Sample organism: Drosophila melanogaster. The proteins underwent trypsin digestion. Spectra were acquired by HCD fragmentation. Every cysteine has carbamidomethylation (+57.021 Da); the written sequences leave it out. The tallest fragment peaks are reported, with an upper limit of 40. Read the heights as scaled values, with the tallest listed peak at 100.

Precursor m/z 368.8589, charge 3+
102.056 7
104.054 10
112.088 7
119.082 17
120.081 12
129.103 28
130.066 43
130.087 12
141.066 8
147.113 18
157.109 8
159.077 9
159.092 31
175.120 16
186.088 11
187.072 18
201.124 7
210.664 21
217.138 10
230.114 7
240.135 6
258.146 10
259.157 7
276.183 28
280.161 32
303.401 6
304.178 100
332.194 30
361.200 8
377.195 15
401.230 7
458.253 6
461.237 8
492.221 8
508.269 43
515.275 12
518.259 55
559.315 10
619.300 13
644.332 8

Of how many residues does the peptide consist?
Residue count: 9.

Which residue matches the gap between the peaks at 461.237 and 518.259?
The step is 57.022; glycine (G) has residue mass 57.021 and matches it.

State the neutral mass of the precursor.
The value is 1103.555 Da, the product of (m/z − 1.00728) and 3.

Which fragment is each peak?
147.113 [y1] | 332.194 [y3] | 461.237 [y4] | 518.259 [y5] | 304.178 [b2] | 401.230 [b3] | 644.332 [b5] | 129.103 [y1-H2O] | 130.087 [y1-NH3] | 258.146 [y2-NH3] | 276.183 [a2] | 159.077 [int(GE-CO)] | 186.088 [int(GQ)] | 187.072 [int(GE)] | 102.056 [immonium E] | 112.088 [immonium R-NH3] | 120.081 [immonium F] | 159.092 [immonium W]

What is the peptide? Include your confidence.
RFPWGEGQK (secure, 99%)

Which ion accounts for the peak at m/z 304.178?
The signal at m/z 304.178 is annotated b2: the first 2 residues (RF), charge 1+.

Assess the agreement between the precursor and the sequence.
Using the theoretical m/z of 368.8577, one obtains an error of +3.3 ppm.